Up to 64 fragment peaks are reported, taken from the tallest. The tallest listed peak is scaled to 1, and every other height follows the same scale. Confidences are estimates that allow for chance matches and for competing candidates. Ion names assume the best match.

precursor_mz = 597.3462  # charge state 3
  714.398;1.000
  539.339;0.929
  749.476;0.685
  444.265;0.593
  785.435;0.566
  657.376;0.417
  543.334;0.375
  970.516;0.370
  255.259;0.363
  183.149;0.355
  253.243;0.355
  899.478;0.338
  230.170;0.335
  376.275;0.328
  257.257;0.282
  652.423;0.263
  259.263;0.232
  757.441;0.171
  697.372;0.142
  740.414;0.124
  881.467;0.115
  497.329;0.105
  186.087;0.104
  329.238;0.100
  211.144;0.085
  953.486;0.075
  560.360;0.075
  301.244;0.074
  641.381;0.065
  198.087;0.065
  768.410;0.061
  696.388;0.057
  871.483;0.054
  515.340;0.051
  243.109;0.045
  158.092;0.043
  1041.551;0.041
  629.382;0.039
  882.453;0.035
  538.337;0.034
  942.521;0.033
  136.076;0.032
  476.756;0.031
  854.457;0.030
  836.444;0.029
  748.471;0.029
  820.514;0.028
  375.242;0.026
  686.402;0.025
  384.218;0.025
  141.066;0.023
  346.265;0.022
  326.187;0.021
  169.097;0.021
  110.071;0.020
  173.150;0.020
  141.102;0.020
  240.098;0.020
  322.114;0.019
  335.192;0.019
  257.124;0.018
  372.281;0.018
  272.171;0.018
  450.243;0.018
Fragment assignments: 376.275 [y1 +K(tmt)], 539.339 [y2 +Y], 652.423 [y3 +I], 749.476 [y4 +P], 375.242 [y4^2+], 820.514 [y5 +A], 329.238 [b1 +(tmt)-V], 444.265 [b2 +D], 543.334 [b3 +V], 657.376 [b4 +N], 714.398 [b5 +G], 785.435 [b6 +A], 899.478 [b7 +N], 970.516 [b8 +A], 1041.551 [b9 +A], 696.388 [b5-H2O], 697.372 [b5-NH3], 768.410 [b6-NH3], 881.467 [b7-H2O], 882.453 [b7-NH3], 953.486 [b8-NH3], 301.244 [a1], 515.340 [a3], 629.382 [a4], 686.402 [a5], 757.441 [a6], 871.483 [a7], 942.521 [a8], 141.102 [AP-CO internal], 158.092 [AN-CO internal], 169.097 [AP internal], 183.149 [PI-CO internal], 186.087 [AN internal], 211.144 [PI internal], 243.109 [NGA internal], 257.124 [ANA internal], 136.076 [immonium Y], 230.170 [cleaved tag]
Best hit: (tmt)-VDVNGANAAPIYK(tmt)
Assignment confidence: secure, 99%
PTMs: a TMT 6/10/11-plex tag on the N-terminus and a TMT 6/10/11-plex tag on K13
Formula: C75[13C]8H134N18[15N]2O23
Calculated mass: 1789.0140 Da
Mass error: +1.6 ppm
Bonds covered: 12 of 12
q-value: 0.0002
From protein: Glutathione peroxidase (KIW84_070882, A0A9D4ZU59)
Position in protein: 172-184
Organism: Pisum sativum
Precursor neutral mass: 1789.017 Da
Order not shown by the fragments: none

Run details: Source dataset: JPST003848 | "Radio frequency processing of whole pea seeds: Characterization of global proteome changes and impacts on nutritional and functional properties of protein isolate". Sample species: Lathyrus oleraceus subsp. oleraceus. Sample details: material: seed protein isolate. Protein digestion was performed with trypsin. Note that the instrument was Q Exactive.